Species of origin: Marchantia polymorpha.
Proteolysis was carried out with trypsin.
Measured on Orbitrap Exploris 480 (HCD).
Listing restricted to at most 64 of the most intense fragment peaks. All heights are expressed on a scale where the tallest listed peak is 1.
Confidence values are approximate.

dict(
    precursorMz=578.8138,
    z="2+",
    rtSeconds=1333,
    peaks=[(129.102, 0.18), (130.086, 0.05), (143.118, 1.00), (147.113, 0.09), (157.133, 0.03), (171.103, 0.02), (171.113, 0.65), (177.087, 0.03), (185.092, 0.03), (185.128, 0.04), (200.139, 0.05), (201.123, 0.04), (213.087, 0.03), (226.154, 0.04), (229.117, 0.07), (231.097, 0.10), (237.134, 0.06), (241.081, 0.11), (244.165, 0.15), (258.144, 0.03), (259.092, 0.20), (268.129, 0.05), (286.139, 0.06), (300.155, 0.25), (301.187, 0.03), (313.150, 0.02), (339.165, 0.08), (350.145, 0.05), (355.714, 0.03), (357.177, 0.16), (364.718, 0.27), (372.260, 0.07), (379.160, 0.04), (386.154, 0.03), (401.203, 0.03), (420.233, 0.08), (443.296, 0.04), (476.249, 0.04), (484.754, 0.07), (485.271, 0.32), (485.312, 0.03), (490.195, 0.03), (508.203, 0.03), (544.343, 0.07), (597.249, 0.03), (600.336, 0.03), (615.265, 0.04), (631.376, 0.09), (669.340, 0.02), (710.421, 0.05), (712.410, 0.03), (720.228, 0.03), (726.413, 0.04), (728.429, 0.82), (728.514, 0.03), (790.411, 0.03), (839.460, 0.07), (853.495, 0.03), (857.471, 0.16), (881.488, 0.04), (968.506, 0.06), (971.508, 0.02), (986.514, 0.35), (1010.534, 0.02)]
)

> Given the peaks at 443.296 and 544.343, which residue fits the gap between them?
A difference of 101.047 is observed; it matches threonine (T), residue mass 101.048.

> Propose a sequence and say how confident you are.
AVEEPSTAKPK
Chance of being right: 99%
Could also be: n/a

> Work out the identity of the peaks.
{"147.113": "y1", "244.165": "y2", "372.260": "y3", "443.296": "y4", "544.343": "y5", "631.376": "y6", "728.429": "y7", "364.718": "y7(2+)", "857.471": "y8", "986.514": "y9", "171.113": "b2", "300.155": "b3", "129.102": "y1-18", "130.086": "y1-17", "226.154": "y2-18", "710.421": "y7-18", "355.714": "y7-18(2+)", "839.460": "y8-18", "420.233": "y8-18(2+)", "968.506": "y9-18", "484.754": "y9-18(2+)", "143.118": "a2", "185.092": "int. PS", "200.139": "int. AK", "201.123": "int. VE-28", "229.117": "int. VE", "231.097": "int. EE-28", "241.081": "int. EE-18", "259.092": "int. EE", "268.129": "int. PST-18", "286.139": "int. PST", "301.187": "int. TAK", "357.177": "int. PSTA", "485.271": "int. PSTAK"}

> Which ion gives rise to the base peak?
m/z 143.118 is due to a2, that is, the first 2 residues (AV), charge 1+, minus CO.